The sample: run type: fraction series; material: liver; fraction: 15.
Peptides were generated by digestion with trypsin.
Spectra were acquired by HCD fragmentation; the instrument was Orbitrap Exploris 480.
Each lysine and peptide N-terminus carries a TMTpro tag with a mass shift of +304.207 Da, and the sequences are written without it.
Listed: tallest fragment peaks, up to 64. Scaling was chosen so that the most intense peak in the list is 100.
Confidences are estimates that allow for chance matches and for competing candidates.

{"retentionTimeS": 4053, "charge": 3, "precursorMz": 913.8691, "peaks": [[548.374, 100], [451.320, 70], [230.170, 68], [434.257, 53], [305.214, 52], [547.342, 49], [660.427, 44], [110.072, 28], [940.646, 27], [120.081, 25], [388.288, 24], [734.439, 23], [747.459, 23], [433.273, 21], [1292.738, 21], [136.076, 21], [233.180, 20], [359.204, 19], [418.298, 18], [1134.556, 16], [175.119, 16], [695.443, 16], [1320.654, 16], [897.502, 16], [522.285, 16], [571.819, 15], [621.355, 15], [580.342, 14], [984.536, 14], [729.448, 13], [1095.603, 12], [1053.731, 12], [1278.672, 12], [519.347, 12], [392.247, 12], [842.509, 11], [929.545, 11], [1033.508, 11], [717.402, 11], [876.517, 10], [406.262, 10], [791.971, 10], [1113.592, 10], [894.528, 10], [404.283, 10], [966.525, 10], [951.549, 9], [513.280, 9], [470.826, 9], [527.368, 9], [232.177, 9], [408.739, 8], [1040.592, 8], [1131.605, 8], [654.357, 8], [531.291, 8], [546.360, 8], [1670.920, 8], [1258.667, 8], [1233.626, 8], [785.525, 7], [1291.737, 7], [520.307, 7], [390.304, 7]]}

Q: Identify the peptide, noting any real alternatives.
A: EIISFGSGYGGNSLLGKK (almost certain)

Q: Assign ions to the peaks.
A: 120.081 -> imm. F; 136.076 -> imm. Y; 305.214 -> intact tag; 406.262 -> a1; 434.257 -> b1; 451.320 -> y1; 470.826 -> y3++; 519.347 -> a2; 527.368 -> y4++; 547.342 -> b2; 660.427 -> b3; 729.448 -> b4-H2O; 747.459 -> b4; 842.509 -> y11-H2O++; 876.517 -> b5-H2O; 894.528 -> b5; 940.646 -> y3; 951.549 -> b6; 1040.592 -> y15++; 1053.731 -> y4; 1095.603 -> b8; 1258.667 -> b9
Likely interfering peptide: QSTLYSFFPK, 2+, precursor 913.52. Ions: 520.307 -> b2; 548.374 -> y2; 621.355 -> b3; 695.443 -> y3; 734.439 -> b4; 897.502 -> b5; 929.545 -> y5; 984.536 -> b6; 1131.605 -> b7; 1278.672 -> b8